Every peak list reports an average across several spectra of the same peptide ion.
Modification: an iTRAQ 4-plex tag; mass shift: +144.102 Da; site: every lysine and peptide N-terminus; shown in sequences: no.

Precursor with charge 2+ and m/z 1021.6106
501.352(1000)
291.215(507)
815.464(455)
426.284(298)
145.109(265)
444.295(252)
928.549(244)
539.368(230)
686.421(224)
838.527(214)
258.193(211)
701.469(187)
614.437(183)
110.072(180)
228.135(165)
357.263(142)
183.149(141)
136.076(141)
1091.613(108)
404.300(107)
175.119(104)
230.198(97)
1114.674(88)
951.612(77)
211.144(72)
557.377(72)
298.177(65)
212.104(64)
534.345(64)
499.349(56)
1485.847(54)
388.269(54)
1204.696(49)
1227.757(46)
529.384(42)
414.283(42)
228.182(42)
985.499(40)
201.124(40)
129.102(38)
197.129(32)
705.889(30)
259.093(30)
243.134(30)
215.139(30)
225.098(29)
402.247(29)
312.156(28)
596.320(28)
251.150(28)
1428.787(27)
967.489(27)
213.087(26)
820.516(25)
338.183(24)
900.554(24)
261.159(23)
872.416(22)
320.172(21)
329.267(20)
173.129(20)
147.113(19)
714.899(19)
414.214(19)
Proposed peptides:
- IVSIEEIYLHSLPIK - 0.99
Mods: only the fixed ones; Calculated monoisotopic mass: 2041.2067 Da; Cleavages seen: 14 of 14
Matched peaks:
- y1, 291.215
- y2, 404.300
- y3, 501.352
- y4, 614.437
- y5, 701.469
- y6, 838.527
- y7, 951.612
- y8, 1114.674
- y9, 1227.757
- y11, 1485.847
- b1, 258.193
- b2, 357.263
- b3, 444.295
- b4, 557.377
- b5, 686.421
- b6, 815.464
- b7, 928.549
- b8, 1091.613
- b9, 1204.696
- b11, 1428.787
- b11++, 714.899
- y6-H2O, 820.516
- b3-H2O, 426.284
- b4-H2O, 539.368
- b11-H2O++, 705.889
- a1, 230.198
- a2, 329.267
- a4, 529.384
- a7, 900.554
- internal-SI-CO, 173.129
- internal-LP-CO, 183.149
- internal-SI, 201.124
- internal-LP, 211.144
- internal-IE-CO, 215.139
- internal-HS, 225.098
- internal-IE, 243.134
- internal-LH, 251.150
- internal-EE, 259.093
- internal-SLP, 298.177
- internal-LHS-H2O, 320.172
- internal-LHS, 338.183
- internal-YLH, 414.214
- H immonium, 110.072
- Y immonium, 136.076
- whole tag, 145.109

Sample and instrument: Source organism: Plasmodium falciparum. Spectra were acquired by HCD fragmentation.